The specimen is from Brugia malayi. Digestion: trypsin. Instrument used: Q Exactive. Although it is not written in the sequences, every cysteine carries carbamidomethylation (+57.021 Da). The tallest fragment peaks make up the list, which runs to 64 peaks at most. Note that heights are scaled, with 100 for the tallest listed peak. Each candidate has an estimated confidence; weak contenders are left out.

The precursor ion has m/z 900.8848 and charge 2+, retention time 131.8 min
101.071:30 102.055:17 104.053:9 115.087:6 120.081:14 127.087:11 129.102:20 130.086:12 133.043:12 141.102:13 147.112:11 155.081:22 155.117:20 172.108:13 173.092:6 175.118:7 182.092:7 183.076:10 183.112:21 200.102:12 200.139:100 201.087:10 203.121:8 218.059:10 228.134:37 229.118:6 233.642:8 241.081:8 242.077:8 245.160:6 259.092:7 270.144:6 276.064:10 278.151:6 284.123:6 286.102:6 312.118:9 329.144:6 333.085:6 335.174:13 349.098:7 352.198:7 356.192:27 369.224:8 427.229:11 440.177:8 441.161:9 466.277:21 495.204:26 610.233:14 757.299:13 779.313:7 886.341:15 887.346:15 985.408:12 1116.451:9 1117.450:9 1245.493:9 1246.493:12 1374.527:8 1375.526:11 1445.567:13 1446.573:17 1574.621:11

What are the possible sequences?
{"NIQAEEMVEFDCGMK": "firm"}

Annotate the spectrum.
a2 at 200.139; b2 at 228.134; imm. Q at 101.071; b3 at 356.192; y4 at 495.204; y1-18 at 129.102; imm. E at 102.055; y12 13C at 1446.573; y7 13C at 887.346; y7 at 886.341; imm. F at 120.081; y5 at 610.233; y3 at 335.174; internal-QA-28 at 172.108; y12 at 1445.567; y6 at 757.299; y8 at 985.408; imm. C(cam) at 133.043; y10 13C at 1246.493; y1-17 at 130.086; internal-QA at 200.102; y11 13C at 1375.526; b4 at 427.229; y1 at 147.112; internal-AE-18 at 183.076; internal-DC at 276.064; internal-AE at 201.087; internal-CG at 218.059; y9 13C at 1117.450; y9 at 1116.451; imm. M at 104.053; y10 at 1245.493; internal-EE-18 at 241.081; y11 at 1374.527; internal-CGM at 349.098; internal-EE at 259.092; internal-QAE at 329.144; internal-AE-28 at 173.092; internal-VE at 229.118; internal-DCG at 333.085; y2 at 278.151

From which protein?
ATP synthase subunit alpha (Bm13837, A0A0K0IZ73), residues 72 to 86.

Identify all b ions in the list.
b2, b3 and b4.